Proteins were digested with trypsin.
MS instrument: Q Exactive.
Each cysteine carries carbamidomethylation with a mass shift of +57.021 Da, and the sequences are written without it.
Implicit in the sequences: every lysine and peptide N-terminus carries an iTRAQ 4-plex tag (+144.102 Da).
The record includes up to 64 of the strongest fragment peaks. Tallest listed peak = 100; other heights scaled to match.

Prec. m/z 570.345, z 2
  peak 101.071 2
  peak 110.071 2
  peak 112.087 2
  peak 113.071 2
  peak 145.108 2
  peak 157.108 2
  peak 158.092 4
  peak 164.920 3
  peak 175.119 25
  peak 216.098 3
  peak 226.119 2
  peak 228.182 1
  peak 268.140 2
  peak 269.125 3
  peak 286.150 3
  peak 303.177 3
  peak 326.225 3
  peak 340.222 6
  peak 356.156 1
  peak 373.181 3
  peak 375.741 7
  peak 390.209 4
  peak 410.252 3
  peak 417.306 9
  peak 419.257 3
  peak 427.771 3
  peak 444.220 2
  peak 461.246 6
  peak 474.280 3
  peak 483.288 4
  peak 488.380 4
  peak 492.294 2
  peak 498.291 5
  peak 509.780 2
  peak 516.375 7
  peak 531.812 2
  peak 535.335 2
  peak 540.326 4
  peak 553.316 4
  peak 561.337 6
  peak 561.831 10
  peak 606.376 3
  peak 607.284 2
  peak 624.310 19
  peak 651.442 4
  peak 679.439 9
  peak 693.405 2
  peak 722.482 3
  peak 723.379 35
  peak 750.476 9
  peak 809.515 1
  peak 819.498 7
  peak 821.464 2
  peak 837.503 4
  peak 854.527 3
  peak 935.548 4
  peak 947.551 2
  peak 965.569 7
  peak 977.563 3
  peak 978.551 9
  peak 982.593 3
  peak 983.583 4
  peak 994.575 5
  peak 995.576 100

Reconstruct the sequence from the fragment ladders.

The precursor has m/z 570.345 and charge 2+, which gives a neutral mass of 1138.675 Da.

y ions read from the C-terminal end; the starting point is water plus a proton (19.018):
y1 175.119: +156.101 = R
y2 303.177: +128.058 = Q
y3 390.209: +87.032 = S
y4 461.246: +71.037 = A
y5 624.310: +163.064 = Y
y6 723.379: +99.069 = V
What is left from the last y ion to MH+: 416.30 = K(+144.10) with the terminal +144.10

The b ladder begins at 1.007 (a proton) and is read from the N-terminus:
b1 417.306: +416.299 = K(+144.10) with the terminal +144.10
b2 516.375: +99.069 = V
b3 679.439: +163.064 = Y
b4 750.476: +71.037 = A
b5 837.503: +87.027 = S
b6 965.569: +128.066 = Q
Last b -> MH+ - H2O (whole peptide): 156.10 = R

The match is the peptide KVYASQR. Its calculated mass is 1138.670 Da.

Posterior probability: 0.99
Matched peaks:
- 723.38: y6
- 175.12: y1
- 624.31: y5
- 561.83: precursor-NH3 2+
- 679.44: b3
- 750.48: b4
- 417.31: b1
- 819.50: b5-H2O
- 375.74: b4 2+
- 965.57: b6
- 516.38: b2
- 461.25: y4
- 561.34: precursor-H2O 2+
- 488.38: a2
- 483.29: b6 2+
- 837.50: b5
- 158.09: y1-NH3
- 390.21: y3
- 651.44: a3
- 373.18: y3-NH3
- 286.15: y2-NH3
- 419.26: b5 2+
- 474.28: b6-H2O 2+
- 410.25: b5-H2O 2+
- 303.18: y2
- 216.10: int. SQ
- 722.48: a4
- 145.11: tag ion
- 112.09: imm(R-NH3)
- 947.55: b6-H2O
- 444.22: y4-NH3
- 607.28: y5-NH3
- 157.11: y1-H2O
- 101.07: imm(Q)
- 809.52: a5